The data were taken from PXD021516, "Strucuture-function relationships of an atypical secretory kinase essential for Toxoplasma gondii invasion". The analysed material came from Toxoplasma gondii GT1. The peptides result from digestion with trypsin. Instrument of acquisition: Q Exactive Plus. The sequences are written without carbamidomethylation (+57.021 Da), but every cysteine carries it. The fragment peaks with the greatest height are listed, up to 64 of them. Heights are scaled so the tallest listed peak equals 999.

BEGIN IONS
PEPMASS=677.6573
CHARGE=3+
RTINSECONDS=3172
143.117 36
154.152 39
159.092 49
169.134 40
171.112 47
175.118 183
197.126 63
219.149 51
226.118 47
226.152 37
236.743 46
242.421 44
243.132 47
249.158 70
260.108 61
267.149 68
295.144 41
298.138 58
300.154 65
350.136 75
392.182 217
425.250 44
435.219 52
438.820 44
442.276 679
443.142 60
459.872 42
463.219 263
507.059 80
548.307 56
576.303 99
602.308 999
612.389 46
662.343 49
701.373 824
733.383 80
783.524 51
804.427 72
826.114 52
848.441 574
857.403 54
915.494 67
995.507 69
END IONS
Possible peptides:
- IYDAIEESDFFVCPVAR: confident, 99%
Mods: only the fixed ones
Precursor mass error: +2.2 ppm
Cleavages seen: 9 of 16
Neutral mass: 2029.950 Da
Residues whose order the peaks leave open: I1-D3, E6-D9, P14-A16
Labelled peaks: 143.117 VA-CO internal, 169.134 PV-CO internal, 171.112 VA internal, 175.118 y1+, 197.126 PV internal, 243.132 IE internal, 249.158 a2+, 260.108 VC internal, 267.149 FF-CO internal, 295.144 FF internal, 300.154 DAI internal, 350.136 YDA internal, 392.182 b3+, 425.250 y4-NH3+, 442.276 y4+, 463.219 b4+, 548.307 a5+, 576.303 b5+, 602.308 y5+, 701.373 y6+, 848.441 y7+, 995.507 y8+